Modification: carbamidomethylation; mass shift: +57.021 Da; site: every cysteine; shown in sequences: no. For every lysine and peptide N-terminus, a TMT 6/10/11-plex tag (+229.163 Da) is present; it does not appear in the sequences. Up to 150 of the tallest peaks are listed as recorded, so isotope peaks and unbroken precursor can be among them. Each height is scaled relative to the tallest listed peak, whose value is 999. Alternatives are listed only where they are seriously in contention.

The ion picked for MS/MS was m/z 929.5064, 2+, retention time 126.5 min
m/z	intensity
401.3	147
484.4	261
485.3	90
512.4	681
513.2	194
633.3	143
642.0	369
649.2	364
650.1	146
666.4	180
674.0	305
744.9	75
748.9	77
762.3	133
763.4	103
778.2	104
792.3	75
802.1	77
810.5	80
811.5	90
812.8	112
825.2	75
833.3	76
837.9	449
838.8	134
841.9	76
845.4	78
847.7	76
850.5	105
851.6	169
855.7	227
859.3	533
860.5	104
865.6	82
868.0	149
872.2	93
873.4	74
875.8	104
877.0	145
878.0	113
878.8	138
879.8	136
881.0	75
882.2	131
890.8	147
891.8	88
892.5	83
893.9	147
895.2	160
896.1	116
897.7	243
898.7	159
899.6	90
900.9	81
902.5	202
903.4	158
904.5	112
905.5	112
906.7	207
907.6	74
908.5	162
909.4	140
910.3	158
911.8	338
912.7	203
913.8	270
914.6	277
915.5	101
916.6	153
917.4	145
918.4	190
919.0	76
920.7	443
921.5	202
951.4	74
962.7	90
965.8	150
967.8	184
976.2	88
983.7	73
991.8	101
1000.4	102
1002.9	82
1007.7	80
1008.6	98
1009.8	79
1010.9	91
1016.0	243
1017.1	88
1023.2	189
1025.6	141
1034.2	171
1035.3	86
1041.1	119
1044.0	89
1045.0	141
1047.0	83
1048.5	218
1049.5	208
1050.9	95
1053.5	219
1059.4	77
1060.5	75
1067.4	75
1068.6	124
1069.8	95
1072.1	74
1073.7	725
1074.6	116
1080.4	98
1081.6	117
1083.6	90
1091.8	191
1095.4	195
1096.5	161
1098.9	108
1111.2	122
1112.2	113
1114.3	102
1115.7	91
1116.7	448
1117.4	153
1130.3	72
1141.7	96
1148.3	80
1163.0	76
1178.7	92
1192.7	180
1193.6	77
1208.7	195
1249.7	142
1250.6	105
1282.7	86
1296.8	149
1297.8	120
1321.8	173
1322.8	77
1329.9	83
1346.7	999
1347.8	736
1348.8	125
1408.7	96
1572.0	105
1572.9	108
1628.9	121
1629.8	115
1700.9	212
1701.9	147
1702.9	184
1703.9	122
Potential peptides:
- GPQPGPSASSLLSQFR 99%
Modified residues: only the fixed ones
Chemical formula: C79[13C]4H133N22[15N]O25
Calculated mass: 1856.9948 Da
Cleavages seen: 7 of 15
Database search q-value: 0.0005
Source protein: Proline-rich protein 12 (PRR12, Q9ULL5)
Neutral mass: 1856.998 Da
Stretches of unproven order: P2-Q3, P6-L11, Q14-R16
Peak assignments:
1192.7: y11
1249.7: y12
1346.7: y13
674.0: y13^2
1572.0: y15
512.4: b3
666.4: b5
1208.7: b11
1321.8: b12
1408.7: b13
484.4: a3
763.4: y6 or b6
850.5: b7 or y7
1008.6: y9 or b9
1095.4: b10 or y10
920.7: parent-H2O^2
513.2: b3 iso1
1193.6: y11 iso1
1250.6: y12 iso1
1322.8: b12 iso1
1347.8: y13 iso1
1572.9: y15 iso1

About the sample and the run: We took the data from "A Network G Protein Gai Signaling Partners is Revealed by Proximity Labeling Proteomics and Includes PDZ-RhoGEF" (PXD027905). The biological source of the sample is Homo sapiens. Digestion: trypsin. The spectra come from Orbitrap Fusion, and fragmentation was by CID. Fragment masses are of low resolution, good to about 0.5 m/z.